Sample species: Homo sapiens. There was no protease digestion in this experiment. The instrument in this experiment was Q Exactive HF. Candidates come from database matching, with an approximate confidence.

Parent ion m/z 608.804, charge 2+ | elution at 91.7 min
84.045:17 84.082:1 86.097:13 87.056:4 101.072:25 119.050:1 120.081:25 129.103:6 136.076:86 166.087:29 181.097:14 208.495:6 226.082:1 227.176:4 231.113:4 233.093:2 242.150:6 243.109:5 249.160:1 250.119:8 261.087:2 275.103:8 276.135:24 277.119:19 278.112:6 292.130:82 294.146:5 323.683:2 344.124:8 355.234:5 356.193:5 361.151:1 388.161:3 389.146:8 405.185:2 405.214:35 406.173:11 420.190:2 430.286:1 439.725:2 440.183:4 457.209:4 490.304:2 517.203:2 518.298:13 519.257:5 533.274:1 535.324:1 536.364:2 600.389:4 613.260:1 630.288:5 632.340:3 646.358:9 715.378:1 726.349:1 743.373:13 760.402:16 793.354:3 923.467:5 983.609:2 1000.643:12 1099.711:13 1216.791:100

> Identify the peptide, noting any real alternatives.
1) YQILQNYQF (0.99)

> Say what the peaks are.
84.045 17 immonium Q-NH3
84.082 1 unassigned
86.097 13 immonium L/I
87.056 4 immonium N
101.072 25 immonium Q
119.050 1 unassigned
120.081 25 immonium F
129.103 6 unassigned
136.076 86 immonium Y
166.087 29 y1
181.097 14 unassigned
208.495 6 unassigned
226.082 1 unassigned
227.176 4 internal IL
231.113 4 unassigned
233.093 2 unassigned
242.150 6 internal QI
243.109 5 internal QN
249.160 1 unassigned
250.119 8 internal NY-CO
261.087 2 unassigned
275.103 8 b2-NH3
276.135 24 y2-H2O
277.119 19 y2-NH3
278.112 6 internal NY
292.130 82 b2
294.146 5 y2
323.683 2 unassigned
344.124 8 unassigned
355.234 5 internal QIL
356.193 5 internal LQN
361.151 1 unassigned
388.161 3 unassigned
389.146 8 unassigned
405.185 2 unassigned
405.214 35 b3
406.173 11 internal QNY
420.190 2 unassigned
430.286 1 unassigned
439.725 2 unassigned
440.183 4 y3-NH3
457.209 4 y3
490.304 2 a4
517.203 2 unassigned
518.298 13 b4
519.257 5 internal LQNY
533.274 1 unassigned
535.324 1 unassigned
536.364 2 unassigned
600.389 4 unassigned
613.260 1 unassigned
630.288 5 unassigned
632.340 3 unassigned
646.358 9 b5
715.378 1 unassigned
726.349 1 unassigned
743.373 13 b6-NH3
760.402 16 b6
793.354 3 unassigned
923.467 5 b7
983.609 2 unassigned
1000.643 12 unassigned
1099.711 13 unassigned
1216.791 100 unassigned